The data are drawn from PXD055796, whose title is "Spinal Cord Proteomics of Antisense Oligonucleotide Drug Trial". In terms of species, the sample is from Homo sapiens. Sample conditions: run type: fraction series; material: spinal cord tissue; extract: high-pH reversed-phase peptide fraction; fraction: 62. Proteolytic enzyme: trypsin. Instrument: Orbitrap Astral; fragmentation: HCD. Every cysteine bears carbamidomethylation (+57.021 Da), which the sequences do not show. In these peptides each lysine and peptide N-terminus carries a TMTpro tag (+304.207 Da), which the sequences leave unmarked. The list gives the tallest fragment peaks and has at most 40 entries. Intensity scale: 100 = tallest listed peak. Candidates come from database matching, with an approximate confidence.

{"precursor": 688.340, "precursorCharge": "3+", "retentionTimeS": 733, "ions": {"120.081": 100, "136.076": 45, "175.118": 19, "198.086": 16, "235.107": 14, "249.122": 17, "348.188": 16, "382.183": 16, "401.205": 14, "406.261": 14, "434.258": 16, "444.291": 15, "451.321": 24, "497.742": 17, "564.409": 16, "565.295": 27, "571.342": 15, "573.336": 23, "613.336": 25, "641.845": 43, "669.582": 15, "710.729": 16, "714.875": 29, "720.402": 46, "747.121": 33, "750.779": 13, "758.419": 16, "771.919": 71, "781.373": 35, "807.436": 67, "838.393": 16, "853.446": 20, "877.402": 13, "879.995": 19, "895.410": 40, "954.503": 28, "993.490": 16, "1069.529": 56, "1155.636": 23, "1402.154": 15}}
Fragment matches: 175.118 is y1 +R, 444.291 is y4 +VIG, 573.336 is y5 +E, 720.402 is y6 +F, 807.436 is y7 +S, 954.503 is y8 +F, 1069.529 is y9 +D, 434.258 is b1 +E, 565.295 is b2 +M, 781.373 is b4 +TD, 838.393 is b5 +G, 895.410 is b6 +G, 877.402 is b6-H2O, 406.261 is a1, 235.107 is FS internal, 120.081 is F immonium
Possible sequences:
#1 EMTDGGVDFSFEVIGR (very strong, 99%)
Theoretical neutral mass: 2062.0002 Da
Matched intensity: 49%
Cleavages seen: 12 of 15